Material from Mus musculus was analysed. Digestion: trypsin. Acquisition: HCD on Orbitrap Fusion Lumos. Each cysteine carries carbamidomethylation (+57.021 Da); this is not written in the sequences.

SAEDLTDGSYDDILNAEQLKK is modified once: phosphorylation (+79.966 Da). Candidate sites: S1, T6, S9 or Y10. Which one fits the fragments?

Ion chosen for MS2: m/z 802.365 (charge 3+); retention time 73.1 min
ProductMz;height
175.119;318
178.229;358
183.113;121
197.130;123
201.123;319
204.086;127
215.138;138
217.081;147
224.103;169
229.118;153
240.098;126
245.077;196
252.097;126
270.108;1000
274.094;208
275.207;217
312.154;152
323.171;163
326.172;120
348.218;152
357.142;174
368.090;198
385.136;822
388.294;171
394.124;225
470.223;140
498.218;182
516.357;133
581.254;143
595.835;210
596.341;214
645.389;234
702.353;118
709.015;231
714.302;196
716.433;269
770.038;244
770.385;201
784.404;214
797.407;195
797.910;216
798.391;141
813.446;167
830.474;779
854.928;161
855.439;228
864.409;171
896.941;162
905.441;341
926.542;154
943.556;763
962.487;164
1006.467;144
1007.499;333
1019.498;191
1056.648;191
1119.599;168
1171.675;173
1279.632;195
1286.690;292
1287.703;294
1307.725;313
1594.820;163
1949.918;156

The peptide is S(+79.97)AEDLTDGSYDDILNAEQLKK; the site is S1. On the basis of b3 at 368.090, y16 2+ at 905.441 and y18 2+ at 1019.498, the site that fits is S1, not T6. What is seen for b3 at 368.090, y14 2+ at 797.407 and y16 2+ at 905.441 fits S1 and does not fit S9. A modification at S1 accounts for b3 at 368.090, y14 2+ at 797.407 and y16 2+ at 905.441, whereas one at Y10 does not.

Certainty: 0.99
Fragment matches:
LT-H2O internal: 197.130
DL-CO internal: 201.123
LT internal: 215.138
TD internal: 217.081
DL internal: 229.118
ED internal: 245.077
b3-H3PO4: 270.108
y2: 275.207
b3: 368.090
b4-H3PO4: 385.136
y3: 388.294
YDD internal: 394.124
b5-H3PO4: 498.218
y4: 516.357
y5: 645.389
b7-H3PO4: 714.302
y6: 716.433
y14 2+: 797.407
y14 2+ iso1: 797.910
y7-NH3: 813.446
y7: 830.474
y15 2+: 854.928
y16-NH3 2+: 896.941
y16 2+: 905.441
y8-NH3: 926.542
y8: 943.556
y18 2+: 1019.498
y9: 1056.648
y10: 1171.675
y11: 1286.690
y11 iso1: 1287.703